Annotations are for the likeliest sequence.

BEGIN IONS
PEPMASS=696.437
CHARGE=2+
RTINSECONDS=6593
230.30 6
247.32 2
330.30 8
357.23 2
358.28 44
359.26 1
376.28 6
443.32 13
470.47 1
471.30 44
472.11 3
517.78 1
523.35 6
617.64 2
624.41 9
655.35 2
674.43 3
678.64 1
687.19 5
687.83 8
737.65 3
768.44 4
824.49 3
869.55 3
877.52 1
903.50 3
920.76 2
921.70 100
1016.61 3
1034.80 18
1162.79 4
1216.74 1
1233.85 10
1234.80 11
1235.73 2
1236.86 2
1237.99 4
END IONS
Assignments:
  376.28 y1 +K[+229.1629]
  523.35 y2 +F
  624.41 y3 +T
  737.65 y4 +L
  824.49 y5 +S
  921.70 y6 +P
  1034.80 y7 +I
  358.28 b1 +[+229.1629]-Q
  471.30 b2 +I
  655.35 b4 +PS
  768.44 b5 +L
  869.55 b6 +T
  903.50 y6-H2O
  330.30 a1
  443.32 a2
  472.11 b2 13C
Call: [+229.1629]-QIPSLTFK[+229.1629]
Match probability: 99%
Modified residues: a TMT 6/10/11-plex tag on the N-terminus and a TMT 6/10/11-plex tag on K8 | Matched intensity: 79% | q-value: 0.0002 | Protein: Uncharacterized protein (PAPYR_3225, A0ABQ8UN28) | Position in protein: 30-37 | Organism: Paratrimastix pyriformis | Observed mass: 1390.859 Da | Order taken from the database: none

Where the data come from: The sample was taken from Paratrimastix pyriformis. Conditions of this sample: material: cells; tmt channels: differential centrifugation subcellular fractions (LOPIT). Proteolytic enzyme: trypsin. How were the spectra acquired? On Orbitrap Fusion, using CID. The fragment scans are low resolution (about ±0.5 m/z).